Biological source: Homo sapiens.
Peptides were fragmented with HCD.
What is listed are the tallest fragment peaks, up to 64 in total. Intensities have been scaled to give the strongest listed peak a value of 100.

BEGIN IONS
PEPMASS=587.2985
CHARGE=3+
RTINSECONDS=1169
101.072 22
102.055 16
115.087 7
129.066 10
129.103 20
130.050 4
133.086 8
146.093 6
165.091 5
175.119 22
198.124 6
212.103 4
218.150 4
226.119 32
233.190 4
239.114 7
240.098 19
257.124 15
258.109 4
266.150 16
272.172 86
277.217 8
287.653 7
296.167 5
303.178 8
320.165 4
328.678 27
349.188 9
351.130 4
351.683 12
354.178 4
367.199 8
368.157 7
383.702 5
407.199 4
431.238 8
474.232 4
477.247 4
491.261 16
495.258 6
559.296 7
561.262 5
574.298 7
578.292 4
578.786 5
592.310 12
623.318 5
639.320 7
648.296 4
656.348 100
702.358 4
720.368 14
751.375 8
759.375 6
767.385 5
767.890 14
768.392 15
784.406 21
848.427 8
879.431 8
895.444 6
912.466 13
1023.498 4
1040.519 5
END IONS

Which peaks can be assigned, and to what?
101.072 [imm. Q]; 175.119 [y1]; 198.124 [a2]; 226.119 [b2]; 257.124 [int. QQ]; 266.150 [int. PPA]; 303.178 [y2]; 320.165 [y5-NH3^2+]; 328.678 [y5^2+]; 354.178 [int. QQP]; 367.199 [int. PPAT]; 431.238 [y3]; 474.232 [b5-NH3]; 491.261 [b5]; 495.258 [int. PPATQ]; 559.296 [y4]; 574.298 [b6-H2O]; 592.310 [b6]; 623.318 [int. PPATQQ]; 639.320 [y5-NH3]; 656.348 [y5]; 702.358 [b7-H2O]; 720.368 [b7]; 759.375 [y13-NH3^2+]; 767.385 [y6-NH3]; 767.890 [y13^2+]; 768.392 [y13^2+ iso1]; 784.406 [y6]; 848.427 [b8]; 895.444 [y7-NH3]; 912.466 [y7]; 1023.498 [y8-NH3]; 1040.519 [y8]

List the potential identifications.
PQPPATQQQQPQQQR
Assignment confidence: very high

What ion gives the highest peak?
m/z 656.348 is y5: the last 5 residues (PQQQR), charge 1+.